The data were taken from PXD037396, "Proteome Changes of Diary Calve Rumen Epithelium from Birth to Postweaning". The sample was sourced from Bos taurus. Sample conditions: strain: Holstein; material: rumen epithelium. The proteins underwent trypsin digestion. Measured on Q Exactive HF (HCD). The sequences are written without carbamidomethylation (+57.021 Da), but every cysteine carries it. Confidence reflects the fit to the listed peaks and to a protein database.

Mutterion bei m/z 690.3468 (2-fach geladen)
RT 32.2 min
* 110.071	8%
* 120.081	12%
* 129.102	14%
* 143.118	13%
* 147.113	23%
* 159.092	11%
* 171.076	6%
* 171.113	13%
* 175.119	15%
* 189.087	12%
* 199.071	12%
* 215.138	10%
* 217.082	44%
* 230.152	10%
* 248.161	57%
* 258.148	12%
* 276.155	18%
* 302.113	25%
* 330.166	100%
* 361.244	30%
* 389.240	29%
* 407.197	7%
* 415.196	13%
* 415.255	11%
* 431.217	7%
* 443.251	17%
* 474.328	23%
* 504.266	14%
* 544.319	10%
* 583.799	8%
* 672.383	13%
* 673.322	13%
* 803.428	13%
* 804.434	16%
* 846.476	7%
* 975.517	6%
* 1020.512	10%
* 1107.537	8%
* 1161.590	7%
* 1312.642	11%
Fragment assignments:
- 175.119: y(1)
- 846.476: y(7)
- 975.517: y(8)
- 1161.590: y(10)
- 120.081: Imm-F
Best hit: FADAETVQETLR
Estimated confidence: good
PTMs: none
Chemical formula: C59H94N16O22
Theoretical neutral mass: 1378.6729 Da
Precursor error: +4.5 ppm
Share of listed intensity explained: 7%
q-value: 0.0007
Protein's organism: Bos taurus
Neutral mass: 1378.679 Da
Order taken from the database: F1-A2, D3-A4, T6-L11